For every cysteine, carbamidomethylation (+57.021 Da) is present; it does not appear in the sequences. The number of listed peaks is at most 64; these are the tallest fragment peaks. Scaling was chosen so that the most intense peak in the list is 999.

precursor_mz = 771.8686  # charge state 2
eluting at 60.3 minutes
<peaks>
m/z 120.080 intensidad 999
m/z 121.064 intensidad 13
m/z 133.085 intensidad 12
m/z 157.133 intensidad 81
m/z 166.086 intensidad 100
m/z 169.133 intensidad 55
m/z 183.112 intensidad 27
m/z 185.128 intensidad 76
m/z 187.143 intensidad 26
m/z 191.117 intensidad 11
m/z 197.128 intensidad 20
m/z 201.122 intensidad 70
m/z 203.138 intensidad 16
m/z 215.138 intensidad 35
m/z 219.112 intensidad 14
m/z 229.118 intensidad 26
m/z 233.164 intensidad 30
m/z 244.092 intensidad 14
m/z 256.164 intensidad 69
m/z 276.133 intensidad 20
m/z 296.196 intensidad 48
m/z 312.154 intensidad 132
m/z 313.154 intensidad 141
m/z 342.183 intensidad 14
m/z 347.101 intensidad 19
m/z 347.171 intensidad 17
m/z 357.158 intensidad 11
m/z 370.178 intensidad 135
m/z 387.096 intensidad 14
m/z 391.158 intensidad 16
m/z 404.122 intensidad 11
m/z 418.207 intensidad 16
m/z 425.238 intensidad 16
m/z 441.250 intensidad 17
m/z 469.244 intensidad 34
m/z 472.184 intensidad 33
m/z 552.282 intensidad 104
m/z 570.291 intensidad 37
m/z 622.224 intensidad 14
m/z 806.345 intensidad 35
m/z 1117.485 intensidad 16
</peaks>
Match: AIAFQDCPVDLFF
Assignment confidence: 0.99
Calculated monoisotopic mass: 1541.7225 Da
Mass error: +0.1 ppm
Cleavages seen: 6 of 12
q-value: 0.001
Precursor neutral mass: 1541.723 Da
Residues the ladder does not order: A1-I2, F4-C7, P8-D10
Interpreted peaks:
- 166.086: y1+
- 313.154: y2+
- 185.128: b2+
- 256.164: b3+
- 806.345: b7+
- 1117.485: b10+
- 157.133: a2+
- 169.133: int PV-CO
- 191.117: int AF-CO
- 197.128: int PV
- 201.122: int DL-CO
- 219.112: int AF
- 229.118: int DL
- 244.092: int QD
- 276.133: int FQ
- 312.154: int PVD
- 347.171: int AFQ
- 357.158: int CPV
- 391.158: int FQD
- 404.122: int QDC
- 425.238: int PVDL
- 472.184: int DCPV
- 120.080: immonium F

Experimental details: The sample was digested using trypsin. The fragmentation method was HCD.